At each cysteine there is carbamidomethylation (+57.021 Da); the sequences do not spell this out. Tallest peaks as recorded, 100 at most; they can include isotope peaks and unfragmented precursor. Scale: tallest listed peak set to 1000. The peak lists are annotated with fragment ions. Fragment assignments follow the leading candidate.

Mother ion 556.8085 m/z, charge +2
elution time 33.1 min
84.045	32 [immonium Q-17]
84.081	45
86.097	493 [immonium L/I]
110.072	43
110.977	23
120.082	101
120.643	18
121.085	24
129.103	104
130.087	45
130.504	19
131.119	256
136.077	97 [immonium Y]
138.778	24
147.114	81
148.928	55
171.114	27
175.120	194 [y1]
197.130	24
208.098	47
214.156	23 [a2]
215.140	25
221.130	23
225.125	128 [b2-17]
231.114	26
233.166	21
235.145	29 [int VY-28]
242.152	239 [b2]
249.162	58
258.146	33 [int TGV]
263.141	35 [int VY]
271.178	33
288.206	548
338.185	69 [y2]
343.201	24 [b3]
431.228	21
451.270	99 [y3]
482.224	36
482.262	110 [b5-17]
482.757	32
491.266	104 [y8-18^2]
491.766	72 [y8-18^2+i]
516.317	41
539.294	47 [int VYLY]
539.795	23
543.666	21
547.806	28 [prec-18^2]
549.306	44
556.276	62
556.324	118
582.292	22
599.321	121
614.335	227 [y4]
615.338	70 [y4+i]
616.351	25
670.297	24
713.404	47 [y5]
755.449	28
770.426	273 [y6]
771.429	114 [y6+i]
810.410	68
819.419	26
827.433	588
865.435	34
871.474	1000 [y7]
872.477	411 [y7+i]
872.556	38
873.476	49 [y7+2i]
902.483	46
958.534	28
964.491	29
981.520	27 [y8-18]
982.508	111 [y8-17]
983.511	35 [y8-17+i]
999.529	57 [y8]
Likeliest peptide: LQTGVYLYR
Chance of being right: 99%
PTMs: none; Explained intensity: 58%; Cleavages seen: 8 of 8; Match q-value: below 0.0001; Measured neutral mass: 1111.602 Da

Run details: The specimen is from Prevotella intermedia ATCC 25611 = DSM 20706. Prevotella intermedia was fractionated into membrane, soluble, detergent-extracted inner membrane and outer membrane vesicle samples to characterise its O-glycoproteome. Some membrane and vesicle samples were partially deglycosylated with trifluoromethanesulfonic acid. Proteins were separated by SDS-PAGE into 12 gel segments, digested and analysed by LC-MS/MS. Enzymatic digestion was performed using trypsin. The instrument used was Orbitrap Fusion Lumos.